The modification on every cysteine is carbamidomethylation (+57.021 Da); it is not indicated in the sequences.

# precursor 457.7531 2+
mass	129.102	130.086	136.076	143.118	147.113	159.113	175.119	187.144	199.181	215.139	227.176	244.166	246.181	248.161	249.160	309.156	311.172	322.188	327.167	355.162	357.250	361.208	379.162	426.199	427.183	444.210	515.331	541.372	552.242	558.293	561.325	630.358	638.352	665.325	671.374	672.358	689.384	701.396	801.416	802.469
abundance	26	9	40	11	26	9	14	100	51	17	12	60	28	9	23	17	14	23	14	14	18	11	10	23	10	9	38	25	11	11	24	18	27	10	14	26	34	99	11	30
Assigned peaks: immonium Y = 136.076, y5 = 638.352, y1 = 147.113, y1-H2O = 129.102, a2 = 249.160, y5-NH3^2 = 311.172, y6 = 801.416, y1-NH3 = 130.086
Possible peptides:
  LYSYQLK 0.95
Mods: none; Calculated monoisotopic mass: 913.4909 Da; Share of listed intensity explained: 18%; Observed mass: 913.492 Da
Probable second peptide in the scan: ILQSIDVK [z=2] - b2 = 227.176, y2 = 246.181, y3 = 361.208, y5 = 561.325, y6 = 689.384, y7 = 802.469

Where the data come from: Species in the dataset: Sulfurospirillum multivorans and Sulfurospirillum cavolei NBRC 109482. The sample: material: cells; extract: crude extract, short SDS gel cleanup. Proteins were cut into peptides with trypsin. The measurements used Orbitrap Fusion as the mass spectrometer and HCD for fragmentation.